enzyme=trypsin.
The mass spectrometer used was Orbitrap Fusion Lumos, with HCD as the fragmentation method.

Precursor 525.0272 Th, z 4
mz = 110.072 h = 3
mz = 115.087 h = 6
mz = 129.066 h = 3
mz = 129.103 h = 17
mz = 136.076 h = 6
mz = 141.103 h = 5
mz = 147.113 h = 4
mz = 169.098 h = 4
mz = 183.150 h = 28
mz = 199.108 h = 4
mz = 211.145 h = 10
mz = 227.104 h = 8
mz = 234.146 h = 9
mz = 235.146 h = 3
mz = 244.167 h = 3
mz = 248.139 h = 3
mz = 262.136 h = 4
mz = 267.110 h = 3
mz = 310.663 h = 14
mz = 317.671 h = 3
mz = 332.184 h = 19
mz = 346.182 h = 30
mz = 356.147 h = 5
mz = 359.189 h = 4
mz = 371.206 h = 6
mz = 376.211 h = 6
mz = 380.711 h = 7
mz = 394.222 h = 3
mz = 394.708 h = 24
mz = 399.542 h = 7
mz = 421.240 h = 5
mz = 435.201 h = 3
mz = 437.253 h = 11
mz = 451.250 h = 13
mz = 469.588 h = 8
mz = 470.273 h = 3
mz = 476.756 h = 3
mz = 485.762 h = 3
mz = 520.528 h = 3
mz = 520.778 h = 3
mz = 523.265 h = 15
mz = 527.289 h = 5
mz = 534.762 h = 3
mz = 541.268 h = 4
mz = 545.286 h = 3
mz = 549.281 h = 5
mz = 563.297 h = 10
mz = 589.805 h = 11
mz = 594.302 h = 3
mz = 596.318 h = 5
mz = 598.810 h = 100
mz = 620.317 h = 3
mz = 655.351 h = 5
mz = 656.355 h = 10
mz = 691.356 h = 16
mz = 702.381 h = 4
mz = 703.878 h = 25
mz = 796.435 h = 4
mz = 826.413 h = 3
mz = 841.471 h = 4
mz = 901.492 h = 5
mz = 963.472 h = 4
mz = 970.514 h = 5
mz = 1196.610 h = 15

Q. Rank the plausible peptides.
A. GAKHEPAPIPEEGKWVHSK
Conf.: secure
Not ruled out: none in contention

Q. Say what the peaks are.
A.
y10(2+): 598.81
b7(2+): 346.18
PI-CO internal: 183.15
y12(2+): 703.88
b8(2+): 394.71
y1-H2O: 129.10
b7: 691.36
y10: 1196.61
b5: 523.27
b6(2+): 310.66
b9(2+): 451.25
y10-H2O(2+): 589.81
PI internal: 211.15
y5: 656.36
y2: 234.15
y12(3+): 469.59
EP internal: 227.10
y10(3+): 399.54
b4-H2O: 376.21
y3: 371.21
y11(2+): 655.35
b9: 901.49
PEE internal: 356.15
y8: 970.51
y7(2+): 421.24
PA-CO internal: 141.10
b5(2+): 262.14
EP-CO internal: 199.11
PA internal: 169.10
y1: 147.11
y7: 841.47
PEEGK internal: 541.27
b2: 129.07
p-NH3(4+): 520.78
b6: 620.32
H immonium: 110.07
y4: 470.27
b4: 394.22
y8(2+): 485.76
y8-H2O(2+): 476.76
HEPA internal: 435.20
p-H2O(4+): 520.53
HE internal: 267.11